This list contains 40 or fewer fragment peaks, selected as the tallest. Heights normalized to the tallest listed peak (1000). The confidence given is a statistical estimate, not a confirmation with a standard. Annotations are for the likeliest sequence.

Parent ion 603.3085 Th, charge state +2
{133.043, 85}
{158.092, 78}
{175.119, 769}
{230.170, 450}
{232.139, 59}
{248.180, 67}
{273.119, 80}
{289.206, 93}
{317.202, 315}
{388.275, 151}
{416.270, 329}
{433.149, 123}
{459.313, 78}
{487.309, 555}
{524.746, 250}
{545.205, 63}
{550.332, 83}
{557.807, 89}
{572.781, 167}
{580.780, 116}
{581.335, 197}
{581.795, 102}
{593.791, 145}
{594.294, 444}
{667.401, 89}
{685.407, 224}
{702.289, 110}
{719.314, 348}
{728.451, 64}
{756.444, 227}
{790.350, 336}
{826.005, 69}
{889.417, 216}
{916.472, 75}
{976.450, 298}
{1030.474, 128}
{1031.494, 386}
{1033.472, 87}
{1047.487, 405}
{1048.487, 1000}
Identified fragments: {"175.119": "y1+", "719.314": "y6+", "790.350": "y7+", "889.417": "y8+", "317.202": "b1+", "416.270": "b2+", "487.309": "b3+", "685.407": "b5+", "756.444": "b6+", "916.472": "b7+", "1031.494": "b8+", "158.092": "y1-NH3+", "273.119": "y2-NH3+", "433.149": "y3-NH3+", "702.289": "y6-NH3+", "667.401": "b5-H2O+", "289.206": "a1+", "388.275": "a2+", "459.313": "a3+", "728.451": "a6+", "545.205": "internal-PTAC[+57.0215]D", "133.043": "immonium C(cam)", "230.170": "cleaved tag"}
Top hit: [+229.1629]-SVAPTAC[+57.0215]DR
ID confidence: near certain
Mods: a TMT 6/10/11-plex tag on the N-terminus and carbamidomethylation on C7
Theoretical neutral mass: 1204.6073 Da
Error: -4.0 ppm
Explained intensity: 59%
Backbone bonds with an ion: 7 of 8
Observed mass: 1204.602 Da
Order not fixed by the main ion series: P4-T5

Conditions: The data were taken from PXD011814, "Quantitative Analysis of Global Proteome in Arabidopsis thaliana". The sample was obtained from Arabidopsis thaliana. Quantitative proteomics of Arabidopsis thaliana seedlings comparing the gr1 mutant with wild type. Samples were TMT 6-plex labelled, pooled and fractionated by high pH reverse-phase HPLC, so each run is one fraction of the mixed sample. Recorded for this sample: material: seedling. Digestion of the proteins employed trypsin. Peptides were fragmented with HCD and the spectra were recorded on Q Exactive.